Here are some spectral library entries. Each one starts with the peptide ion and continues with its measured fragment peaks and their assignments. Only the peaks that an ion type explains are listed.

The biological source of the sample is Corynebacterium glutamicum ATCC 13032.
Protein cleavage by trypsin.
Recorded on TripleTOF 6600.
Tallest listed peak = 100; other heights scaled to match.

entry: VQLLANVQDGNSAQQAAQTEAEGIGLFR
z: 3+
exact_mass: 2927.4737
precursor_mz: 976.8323
120.08 = 21.4 "Imm-F"
175.12 = 28.1 "y1"
228.14 = 100.0 "b2"
305.16 = 18.7 "y2-NH3"
341.22 = 37.9 "b3"
435.27 = 16.2 "y3"
492.29 = 38.3 "y4"
645.37 = 13.4 "y6-NH3"
662.40 = 65.2 "y6"
791.44 = 18.3 "y7"
862.48 = 57.1 "y8"
991.53 = 41.7 "y9"
1092.56 = 49.0 "y10"
1203.62 = 28.1 "y11-NH3"
1220.64 = 32.8 "y11"
1291.67 = 53.6 "y12"
1362.72 = 40.6 "y13"
1490.75 = 23.7 "y14"
Estimated confidence: 99%